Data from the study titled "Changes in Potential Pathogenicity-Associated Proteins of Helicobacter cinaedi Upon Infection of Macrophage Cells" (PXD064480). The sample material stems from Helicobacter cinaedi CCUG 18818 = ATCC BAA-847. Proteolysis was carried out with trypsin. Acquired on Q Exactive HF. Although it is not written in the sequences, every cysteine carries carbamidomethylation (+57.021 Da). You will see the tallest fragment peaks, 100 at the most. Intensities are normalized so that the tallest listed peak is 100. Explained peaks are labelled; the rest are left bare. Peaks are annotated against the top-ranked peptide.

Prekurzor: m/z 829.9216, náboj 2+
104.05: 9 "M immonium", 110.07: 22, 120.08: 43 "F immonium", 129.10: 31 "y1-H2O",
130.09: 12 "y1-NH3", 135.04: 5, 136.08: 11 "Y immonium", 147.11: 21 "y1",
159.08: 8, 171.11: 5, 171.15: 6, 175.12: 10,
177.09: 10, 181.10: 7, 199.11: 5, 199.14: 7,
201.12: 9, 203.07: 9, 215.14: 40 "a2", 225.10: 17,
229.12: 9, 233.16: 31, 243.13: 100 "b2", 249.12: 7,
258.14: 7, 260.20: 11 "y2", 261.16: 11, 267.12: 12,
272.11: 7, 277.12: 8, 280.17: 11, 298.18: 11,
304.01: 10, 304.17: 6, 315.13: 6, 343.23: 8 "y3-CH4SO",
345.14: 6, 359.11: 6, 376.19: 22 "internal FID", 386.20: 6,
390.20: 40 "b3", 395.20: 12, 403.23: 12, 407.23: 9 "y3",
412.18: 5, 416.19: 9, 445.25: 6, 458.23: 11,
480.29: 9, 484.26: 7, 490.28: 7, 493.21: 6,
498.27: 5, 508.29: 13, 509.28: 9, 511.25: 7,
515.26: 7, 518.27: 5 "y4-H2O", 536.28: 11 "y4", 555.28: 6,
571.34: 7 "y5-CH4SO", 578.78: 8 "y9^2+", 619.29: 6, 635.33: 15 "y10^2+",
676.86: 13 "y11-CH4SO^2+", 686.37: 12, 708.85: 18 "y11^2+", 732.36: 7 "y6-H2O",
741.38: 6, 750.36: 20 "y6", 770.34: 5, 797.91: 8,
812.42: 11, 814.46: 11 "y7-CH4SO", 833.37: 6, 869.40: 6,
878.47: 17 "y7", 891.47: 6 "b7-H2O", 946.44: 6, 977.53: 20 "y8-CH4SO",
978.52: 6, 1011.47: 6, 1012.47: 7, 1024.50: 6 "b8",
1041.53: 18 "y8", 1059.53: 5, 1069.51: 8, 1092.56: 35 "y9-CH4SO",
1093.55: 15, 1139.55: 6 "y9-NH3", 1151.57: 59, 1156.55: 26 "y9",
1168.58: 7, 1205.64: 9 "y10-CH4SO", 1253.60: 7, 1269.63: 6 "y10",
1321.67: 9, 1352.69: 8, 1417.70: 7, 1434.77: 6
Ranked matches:
1. LEFIDYKDVEM[Oxidation]LK | almost certain
Modified residues: oxidation on M11
Theoretical neutral mass: 1657.8273 Da
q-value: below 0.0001
Taxon: Helicobacter cinaedi
Precursor neutral mass: 1657.829 Da